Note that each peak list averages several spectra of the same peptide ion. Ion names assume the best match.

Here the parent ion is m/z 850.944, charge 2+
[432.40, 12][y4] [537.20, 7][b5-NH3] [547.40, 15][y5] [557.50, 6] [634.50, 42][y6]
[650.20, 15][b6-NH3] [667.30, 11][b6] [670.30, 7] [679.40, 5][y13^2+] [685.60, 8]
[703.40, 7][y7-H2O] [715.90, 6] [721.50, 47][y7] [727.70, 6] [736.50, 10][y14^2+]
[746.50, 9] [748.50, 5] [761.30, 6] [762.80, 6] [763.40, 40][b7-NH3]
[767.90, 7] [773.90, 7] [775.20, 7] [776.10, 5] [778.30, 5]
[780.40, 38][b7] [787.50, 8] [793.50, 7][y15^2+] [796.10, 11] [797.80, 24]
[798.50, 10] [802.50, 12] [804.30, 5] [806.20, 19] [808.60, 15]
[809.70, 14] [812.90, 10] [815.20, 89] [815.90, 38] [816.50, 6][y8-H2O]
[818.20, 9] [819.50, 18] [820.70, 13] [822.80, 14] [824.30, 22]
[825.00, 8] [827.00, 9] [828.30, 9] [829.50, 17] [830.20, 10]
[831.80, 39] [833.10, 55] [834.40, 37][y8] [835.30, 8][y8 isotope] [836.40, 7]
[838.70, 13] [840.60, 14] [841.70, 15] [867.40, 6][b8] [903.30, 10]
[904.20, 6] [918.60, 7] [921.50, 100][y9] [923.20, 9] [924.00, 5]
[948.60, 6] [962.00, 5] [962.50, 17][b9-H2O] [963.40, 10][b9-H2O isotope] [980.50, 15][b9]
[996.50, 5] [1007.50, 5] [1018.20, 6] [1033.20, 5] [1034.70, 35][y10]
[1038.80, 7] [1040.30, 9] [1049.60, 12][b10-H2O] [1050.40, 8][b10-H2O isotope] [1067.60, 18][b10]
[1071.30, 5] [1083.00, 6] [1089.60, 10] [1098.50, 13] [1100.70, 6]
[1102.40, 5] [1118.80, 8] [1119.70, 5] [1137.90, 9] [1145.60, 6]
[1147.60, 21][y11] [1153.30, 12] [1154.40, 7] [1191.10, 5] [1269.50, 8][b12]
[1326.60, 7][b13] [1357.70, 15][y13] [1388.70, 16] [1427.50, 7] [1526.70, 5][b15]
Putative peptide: DNNPILLSLSSDGTVR
How sure: 0.99
Other candidates: nothing close
Modified residues: none
Formula: C71H121N21O27

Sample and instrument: Sampled organism(s): Schizosaccharomyces pombe. Note that fragmentation was by CID. Low-resolution MS/MS; allow 0.5 m/z on fragment masses.